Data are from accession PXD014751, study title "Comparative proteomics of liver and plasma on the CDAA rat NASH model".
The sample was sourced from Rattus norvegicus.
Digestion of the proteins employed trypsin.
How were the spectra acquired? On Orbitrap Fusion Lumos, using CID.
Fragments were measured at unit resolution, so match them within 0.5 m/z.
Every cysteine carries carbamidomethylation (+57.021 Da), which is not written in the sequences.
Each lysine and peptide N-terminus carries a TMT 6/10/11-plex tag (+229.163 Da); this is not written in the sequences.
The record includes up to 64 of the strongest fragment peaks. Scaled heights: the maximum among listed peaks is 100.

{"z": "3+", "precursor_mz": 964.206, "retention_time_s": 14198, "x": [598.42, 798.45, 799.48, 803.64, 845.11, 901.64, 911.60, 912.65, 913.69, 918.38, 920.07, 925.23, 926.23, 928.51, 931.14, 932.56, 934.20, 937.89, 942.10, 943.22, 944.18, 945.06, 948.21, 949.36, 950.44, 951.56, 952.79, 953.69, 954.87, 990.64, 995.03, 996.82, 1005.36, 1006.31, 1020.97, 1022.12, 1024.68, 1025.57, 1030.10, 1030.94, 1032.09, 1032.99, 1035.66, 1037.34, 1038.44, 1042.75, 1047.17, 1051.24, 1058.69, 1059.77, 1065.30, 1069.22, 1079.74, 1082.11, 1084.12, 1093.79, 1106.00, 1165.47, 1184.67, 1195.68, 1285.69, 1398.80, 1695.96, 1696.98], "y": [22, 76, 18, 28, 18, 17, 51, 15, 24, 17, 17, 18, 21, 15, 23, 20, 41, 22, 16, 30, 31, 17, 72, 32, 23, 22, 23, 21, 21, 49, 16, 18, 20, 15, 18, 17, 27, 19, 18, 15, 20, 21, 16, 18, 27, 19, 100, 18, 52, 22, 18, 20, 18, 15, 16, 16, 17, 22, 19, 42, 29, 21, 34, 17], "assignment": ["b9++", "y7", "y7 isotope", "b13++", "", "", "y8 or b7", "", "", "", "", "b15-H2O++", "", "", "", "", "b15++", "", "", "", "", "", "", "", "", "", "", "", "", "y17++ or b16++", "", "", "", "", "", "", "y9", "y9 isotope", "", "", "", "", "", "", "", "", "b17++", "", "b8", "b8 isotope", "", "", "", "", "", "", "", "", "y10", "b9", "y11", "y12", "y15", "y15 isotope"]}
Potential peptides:
  QGGLLVNFHPSILTCLLPQLTSPR [high]
Modifications: only the fixed ones; Molecular formula: C128[13C]4H217N34[15N]O35S; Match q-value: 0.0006; Source protein: Cullin-associated NEDD8-dissociated protein 1 (Cand1, P97536); Position in protein: 165-188; Species: Rattus norvegicus; Observed mass: 2889.596 Da; Stretches of unproven order: Q1-F8, P10-I12, P18-R24